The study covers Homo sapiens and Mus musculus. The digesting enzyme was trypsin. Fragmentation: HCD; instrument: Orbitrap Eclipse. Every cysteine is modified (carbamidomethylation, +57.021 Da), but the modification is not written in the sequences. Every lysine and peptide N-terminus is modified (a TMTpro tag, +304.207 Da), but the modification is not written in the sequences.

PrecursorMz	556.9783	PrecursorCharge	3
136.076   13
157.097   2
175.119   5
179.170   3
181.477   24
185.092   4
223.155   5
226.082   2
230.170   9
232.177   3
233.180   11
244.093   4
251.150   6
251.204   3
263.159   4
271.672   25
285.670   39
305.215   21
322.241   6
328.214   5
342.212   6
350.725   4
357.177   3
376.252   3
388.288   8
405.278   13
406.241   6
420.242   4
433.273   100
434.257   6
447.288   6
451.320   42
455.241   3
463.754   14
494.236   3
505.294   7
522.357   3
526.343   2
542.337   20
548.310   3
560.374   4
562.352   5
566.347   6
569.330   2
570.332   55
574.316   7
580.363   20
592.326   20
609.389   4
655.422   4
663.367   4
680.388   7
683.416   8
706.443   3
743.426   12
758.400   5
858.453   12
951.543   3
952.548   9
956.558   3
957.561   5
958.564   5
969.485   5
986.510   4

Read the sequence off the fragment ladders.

Precursor: m/z 556.9783; charge: 3+; neutral mass: 1667.913 Da.

y ladder from the C-terminus, baseline water + proton = 19.018:
y1 451.320: +432.302 = K(+304.21)
y2 580.363: +129.043 = E
y3 743.426: +163.063 = Y
y4 858.453: +115.027 = D
y5 986.510: +128.057 = Q
Delta (MH+ - last y): 682.41 = a stretch of undetermined residues

b fragments, read from the N-terminus, starting with one proton (1.007):
b1 433.273: +432.266 = Q with the terminal +304.21
b2 570.332: +137.059 = H
b3 683.416: +113.084 = L/I

Record: peptide QHLQDYEK, matched; mass 1667.913 Da, calculated. These steps cannot tell L from I.

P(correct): 0.99
Peak annotations: 433.273 -> b1; 570.332 -> b2; 451.320 -> y1; 285.670 -> b2 2+; 305.215 -> intact tag; 542.337 -> a2; 580.363 -> y2; 463.754 -> b5 2+; 405.278 -> a1; 136.076 -> imm. Y; 743.426 -> y3; 858.453 -> y4; 683.416 -> b3; 406.241 -> b4 2+; 342.212 -> b3 2+; 251.150 -> int HL; 223.155 -> int HL-CO; 562.352 -> y2-H2O; 969.485 -> y5-NH3; 655.422 -> a3; 986.510 -> y5; 244.093 -> int QD; 357.177 -> int LQD; 455.241 -> b5-NH3 2+; 494.236 -> int HLQD